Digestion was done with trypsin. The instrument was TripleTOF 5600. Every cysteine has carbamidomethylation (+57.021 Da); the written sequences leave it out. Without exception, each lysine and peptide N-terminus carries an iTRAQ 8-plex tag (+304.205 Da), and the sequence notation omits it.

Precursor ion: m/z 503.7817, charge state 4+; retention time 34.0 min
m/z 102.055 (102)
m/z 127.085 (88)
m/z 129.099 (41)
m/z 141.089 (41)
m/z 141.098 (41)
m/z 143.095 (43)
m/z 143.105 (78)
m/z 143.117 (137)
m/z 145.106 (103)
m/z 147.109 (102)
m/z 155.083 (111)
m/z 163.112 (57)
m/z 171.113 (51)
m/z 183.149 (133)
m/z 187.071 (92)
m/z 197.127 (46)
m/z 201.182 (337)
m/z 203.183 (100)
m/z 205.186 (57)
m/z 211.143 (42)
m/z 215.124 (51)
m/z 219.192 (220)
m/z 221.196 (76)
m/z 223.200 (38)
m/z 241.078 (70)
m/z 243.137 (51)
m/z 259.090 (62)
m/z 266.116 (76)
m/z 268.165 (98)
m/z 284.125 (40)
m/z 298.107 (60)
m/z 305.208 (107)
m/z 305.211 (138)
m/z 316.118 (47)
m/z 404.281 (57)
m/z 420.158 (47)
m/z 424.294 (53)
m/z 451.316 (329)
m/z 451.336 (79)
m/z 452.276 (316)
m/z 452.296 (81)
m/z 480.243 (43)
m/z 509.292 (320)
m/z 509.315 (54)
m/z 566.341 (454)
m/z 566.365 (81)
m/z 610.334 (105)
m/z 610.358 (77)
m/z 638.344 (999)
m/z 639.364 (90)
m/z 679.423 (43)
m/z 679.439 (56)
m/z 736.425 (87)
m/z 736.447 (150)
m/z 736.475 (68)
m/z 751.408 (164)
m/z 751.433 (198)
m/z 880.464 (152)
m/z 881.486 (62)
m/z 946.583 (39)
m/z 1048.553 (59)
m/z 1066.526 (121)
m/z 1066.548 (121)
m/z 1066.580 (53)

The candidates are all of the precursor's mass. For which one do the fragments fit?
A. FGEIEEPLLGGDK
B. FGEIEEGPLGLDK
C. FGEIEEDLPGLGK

Choose B, FGEIEEGPLGLDK. Per candidate, the matched b and y ions number 6 for A, 10 for B and 5 for C.

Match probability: 99%
Assignments: b3 638.344, y2 566.341, y1 451.316, b2 509.292, b1 452.276, b4 751.433, b5 880.464, y4 736.447, whole tag 305.211, b7 1066.526, imm(E) 102.055, internal GPL 268.165, y3 679.423, internal EGP 284.125, y6 946.583